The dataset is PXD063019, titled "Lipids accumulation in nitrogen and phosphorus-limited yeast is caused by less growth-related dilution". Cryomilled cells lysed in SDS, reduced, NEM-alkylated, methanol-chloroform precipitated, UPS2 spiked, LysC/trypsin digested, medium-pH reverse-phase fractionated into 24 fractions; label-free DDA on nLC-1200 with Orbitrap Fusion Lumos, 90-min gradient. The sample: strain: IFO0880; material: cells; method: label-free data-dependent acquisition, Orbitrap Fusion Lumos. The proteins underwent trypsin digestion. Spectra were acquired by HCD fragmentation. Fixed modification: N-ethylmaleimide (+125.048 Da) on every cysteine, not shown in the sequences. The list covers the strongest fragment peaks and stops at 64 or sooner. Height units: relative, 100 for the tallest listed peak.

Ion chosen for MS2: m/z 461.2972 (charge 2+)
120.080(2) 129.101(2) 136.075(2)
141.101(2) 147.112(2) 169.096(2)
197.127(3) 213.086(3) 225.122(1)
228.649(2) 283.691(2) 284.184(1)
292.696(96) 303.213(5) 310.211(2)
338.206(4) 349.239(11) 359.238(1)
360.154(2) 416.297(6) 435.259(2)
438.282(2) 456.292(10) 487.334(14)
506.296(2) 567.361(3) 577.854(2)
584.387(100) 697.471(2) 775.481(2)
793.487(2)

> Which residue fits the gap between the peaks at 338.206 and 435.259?
The distance between the peaks is 97.053, which fits the residue mass of proline (P), 97.053.

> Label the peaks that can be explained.
- 147.112: y1 +K
- 303.213: y2 +R
- 416.297: y3 +I
- 487.334: y4 +A
- 584.387: y5 +P
- 292.696: y5^2
- 697.471: y6 +L
- 349.239: y6^2
- 225.122: b2 +(-17.03)-QL
- 338.206: b3 +L
- 435.259: b4 +P
- 506.296: b5 +A
- 775.481: b7 +IR
- 129.101: y1-H2O
- 567.361: y5-NH3
- 284.184: y5-NH3^2
- 197.127: a2
- 310.211: a3
- 141.101: int PA-CO
- 169.096: int PA
- 438.282: int PAIR

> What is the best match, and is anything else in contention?
  (-17.03)-QLLPAIRK 0.99

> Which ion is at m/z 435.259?
That's b4 at m/z 435.259, in other words the first 4 residues (QLLP), charge 1+.

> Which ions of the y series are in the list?
y1, y2, y3, y4, y5 and y6.

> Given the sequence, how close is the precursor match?
The error is -1.0 ppm relative to the theoretical m/z of 461.2976.

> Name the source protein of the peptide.
RHTO0S08e04764g1_1 (RHTO0S_08e04764g, A0A061B764, Rhodotorula toruloides), residues 674 to 681 (other genes whose proteins hold it: 2).